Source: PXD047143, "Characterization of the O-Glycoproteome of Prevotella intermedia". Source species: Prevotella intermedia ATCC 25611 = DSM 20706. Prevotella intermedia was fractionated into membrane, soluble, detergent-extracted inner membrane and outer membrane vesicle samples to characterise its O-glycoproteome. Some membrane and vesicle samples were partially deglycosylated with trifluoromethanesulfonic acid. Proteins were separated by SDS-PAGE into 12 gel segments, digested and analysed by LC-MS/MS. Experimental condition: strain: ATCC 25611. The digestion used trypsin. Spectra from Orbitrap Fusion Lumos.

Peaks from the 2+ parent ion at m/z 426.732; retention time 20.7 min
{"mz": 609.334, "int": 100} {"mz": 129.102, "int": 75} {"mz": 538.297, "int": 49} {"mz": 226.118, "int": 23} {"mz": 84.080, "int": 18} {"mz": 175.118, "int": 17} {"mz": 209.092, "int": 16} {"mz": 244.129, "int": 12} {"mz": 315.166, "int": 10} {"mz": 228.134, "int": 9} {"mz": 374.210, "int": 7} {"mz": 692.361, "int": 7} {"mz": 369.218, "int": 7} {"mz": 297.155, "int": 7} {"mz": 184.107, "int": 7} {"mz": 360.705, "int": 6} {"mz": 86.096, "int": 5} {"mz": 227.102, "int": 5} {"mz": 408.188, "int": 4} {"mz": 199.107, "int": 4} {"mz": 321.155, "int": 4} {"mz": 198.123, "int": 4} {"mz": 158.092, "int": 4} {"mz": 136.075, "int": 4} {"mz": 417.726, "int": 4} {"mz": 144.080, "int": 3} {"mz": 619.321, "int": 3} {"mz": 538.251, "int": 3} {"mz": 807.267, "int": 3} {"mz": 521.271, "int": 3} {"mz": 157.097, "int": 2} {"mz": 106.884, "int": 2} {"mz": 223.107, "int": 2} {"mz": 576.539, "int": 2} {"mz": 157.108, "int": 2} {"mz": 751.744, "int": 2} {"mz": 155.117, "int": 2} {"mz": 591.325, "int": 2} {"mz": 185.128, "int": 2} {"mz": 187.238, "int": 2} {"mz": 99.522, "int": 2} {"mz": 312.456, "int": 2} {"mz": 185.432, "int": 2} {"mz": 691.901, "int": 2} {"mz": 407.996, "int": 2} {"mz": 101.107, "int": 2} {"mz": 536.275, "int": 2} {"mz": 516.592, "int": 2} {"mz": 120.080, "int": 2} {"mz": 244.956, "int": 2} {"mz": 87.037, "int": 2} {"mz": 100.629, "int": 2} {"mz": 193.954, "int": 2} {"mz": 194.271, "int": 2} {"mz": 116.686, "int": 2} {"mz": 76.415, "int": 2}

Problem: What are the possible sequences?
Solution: DKALSYR (prob. 85%)

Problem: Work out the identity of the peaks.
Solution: 175.118 -> y1 | 538.297 -> y4 | 609.334 -> y5 | 369.218 -> y6²⁺ | 244.129 -> b2 | 315.166 -> b3 | 157.108 -> y1-H2O | 158.092 -> y1-NH3 | 321.155 -> y2-NH3 | 408.188 -> y3-NH3 | 521.271 -> y4-NH3 | 591.325 -> y5-H2O | 360.705 -> y6-NH3²⁺ | 226.118 -> b2-H2O | 227.102 -> b2-NH3 | 297.155 -> b3-H2O | 417.726 -> p-H2O²⁺ | 185.128 -> internal AL | 84.080 -> immonium K-NH3 | 86.096 -> immonium L/I | 101.107 -> immonium K | 136.075 -> immonium Y

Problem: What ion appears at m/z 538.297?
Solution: That peak, m/z 538.297, is y4: the last 4 residues (LSYR), charge 1+.

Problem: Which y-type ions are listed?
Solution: y1, y4, y5 and y6.

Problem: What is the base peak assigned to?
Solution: The peak at m/z 609.334 is the ion y5, which here means the last 5 residues (ALSYR), charge 1+.

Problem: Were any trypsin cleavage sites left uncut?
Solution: Count: 1. Location: after K2.